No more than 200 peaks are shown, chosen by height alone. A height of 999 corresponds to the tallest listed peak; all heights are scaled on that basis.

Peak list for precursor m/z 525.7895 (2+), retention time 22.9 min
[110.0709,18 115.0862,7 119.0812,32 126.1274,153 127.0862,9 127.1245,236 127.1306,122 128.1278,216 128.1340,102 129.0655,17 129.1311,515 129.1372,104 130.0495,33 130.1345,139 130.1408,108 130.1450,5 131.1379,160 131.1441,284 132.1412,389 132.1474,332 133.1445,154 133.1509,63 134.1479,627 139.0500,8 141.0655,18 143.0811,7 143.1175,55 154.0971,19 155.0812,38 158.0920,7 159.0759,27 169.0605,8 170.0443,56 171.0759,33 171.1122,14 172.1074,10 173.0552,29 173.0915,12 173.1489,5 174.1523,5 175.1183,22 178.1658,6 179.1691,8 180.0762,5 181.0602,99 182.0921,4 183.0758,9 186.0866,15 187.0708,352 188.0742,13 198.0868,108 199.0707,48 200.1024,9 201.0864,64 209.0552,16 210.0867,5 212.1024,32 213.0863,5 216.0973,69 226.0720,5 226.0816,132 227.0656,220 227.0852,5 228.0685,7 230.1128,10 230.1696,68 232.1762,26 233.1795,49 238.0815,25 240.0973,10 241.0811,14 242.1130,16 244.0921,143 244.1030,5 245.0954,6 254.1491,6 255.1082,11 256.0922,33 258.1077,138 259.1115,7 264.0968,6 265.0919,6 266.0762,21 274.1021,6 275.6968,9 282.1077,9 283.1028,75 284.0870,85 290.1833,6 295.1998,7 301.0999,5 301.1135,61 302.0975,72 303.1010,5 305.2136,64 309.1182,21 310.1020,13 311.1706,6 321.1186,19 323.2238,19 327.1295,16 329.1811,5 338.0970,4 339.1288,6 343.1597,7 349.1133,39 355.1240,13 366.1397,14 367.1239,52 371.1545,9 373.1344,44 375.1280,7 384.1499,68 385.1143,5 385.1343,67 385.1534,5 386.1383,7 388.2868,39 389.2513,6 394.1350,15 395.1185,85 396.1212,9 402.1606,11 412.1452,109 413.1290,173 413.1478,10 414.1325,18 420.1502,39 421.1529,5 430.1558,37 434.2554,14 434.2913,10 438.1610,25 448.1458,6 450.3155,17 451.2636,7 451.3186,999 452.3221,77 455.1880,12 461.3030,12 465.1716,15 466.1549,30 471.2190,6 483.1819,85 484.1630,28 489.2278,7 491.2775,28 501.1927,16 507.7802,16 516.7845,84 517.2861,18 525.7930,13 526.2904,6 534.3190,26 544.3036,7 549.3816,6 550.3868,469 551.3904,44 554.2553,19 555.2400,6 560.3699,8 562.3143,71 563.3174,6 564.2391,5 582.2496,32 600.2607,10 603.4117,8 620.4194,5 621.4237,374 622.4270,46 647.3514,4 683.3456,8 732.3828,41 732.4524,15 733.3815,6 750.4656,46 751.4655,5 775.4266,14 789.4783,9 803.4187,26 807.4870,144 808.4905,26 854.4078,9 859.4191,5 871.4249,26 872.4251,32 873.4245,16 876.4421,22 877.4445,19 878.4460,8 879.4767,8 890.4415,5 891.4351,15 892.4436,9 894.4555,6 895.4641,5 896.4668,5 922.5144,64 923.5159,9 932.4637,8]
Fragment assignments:
m/z 451.3186: y1+
m/z 134.1479: reporter ion
m/z 129.1311: reporter ion
m/z 550.3868: y2+
m/z 132.1412: reporter ion
m/z 621.4237: y3+
m/z 187.0708: int. DA
m/z 132.1474: reporter ion
m/z 131.1441: reporter ion
m/z 127.1245: reporter ion
m/z 227.0656: b2-NH3+
m/z 128.1278: reporter ion
m/z 413.1290: b4-NH3+
m/z 131.1379: reporter ion
m/z 133.1445: reporter ion
m/z 126.1274: reporter ion
m/z 807.4870: y5+
m/z 244.0921: b2+
m/z 130.1345: reporter ion
m/z 258.1077: int. DAA
m/z 226.0816: b2-H2O+
m/z 127.1306: reporter ion
m/z 412.1452: b4-H2O+
m/z 130.1408: reporter ion
m/z 129.1372: reporter ion
m/z 128.1340: reporter ion
m/z 483.1819: b5-H2O+
m/z 516.7845: p-H2O++
m/z 452.3221: y1+ isotope
m/z 216.0973: a2+
m/z 305.2136: intact tag
m/z 133.1509: reporter ion
m/z 301.1135: int. NDA
m/z 143.1175: int. AV-CO
m/z 622.4270: y3+ isotope
m/z 551.3904: y2+ isotope
m/z 430.1558: b4+
m/z 582.2496: b6-H2O+
m/z 484.1630: b5-NH3+
m/z 159.0759: int. DA-CO
m/z 808.4905: y5+ isotope
m/z 414.1325: b4-NH3+ isotope
m/z 517.2861: p-H2O++ isotope
m/z 501.1927: b5+
m/z 171.1122: int. AV
m/z 525.7930: p++
m/z 188.0742: int. DA isotope
m/z 402.1606: a4+
m/z 413.1478: b4-H2O+ isotope
m/z 434.2913: y1-NH3+
m/z 600.2607: b6+
m/z 789.4783: y5-H2O+
m/z 603.4117: y3-H2O+
m/z 143.0811: int. AA
m/z 228.0685: b2-NH3+ isotope
m/z 115.0862: int. AA-CO
m/z 259.1115: int. DAA isotope
m/z 245.0954: b2+ isotope
m/z 526.2904: p++ isotope
m/z 227.0852: b2-H2O+ isotope
m/z 130.1450: reporter ion
Sequences that fit:
1. ENDAAVK[TMTpro], high
Mods: a TMTpro tag on K7; Elemental formula: C38[13C]7H76N10[15N]2O16; Mass error: -3.2 ppm; Intensity explained: 74%; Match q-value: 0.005; Observed mass: 1049.564 Da; Stretches of unproven order: E1-N2, D3-A4

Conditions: Sampled organism(s): Homo sapiens. Protease used: trypsin. Tandem mass spectra were obtained on Orbitrap Exploris 480 by means of HCD fragmentation.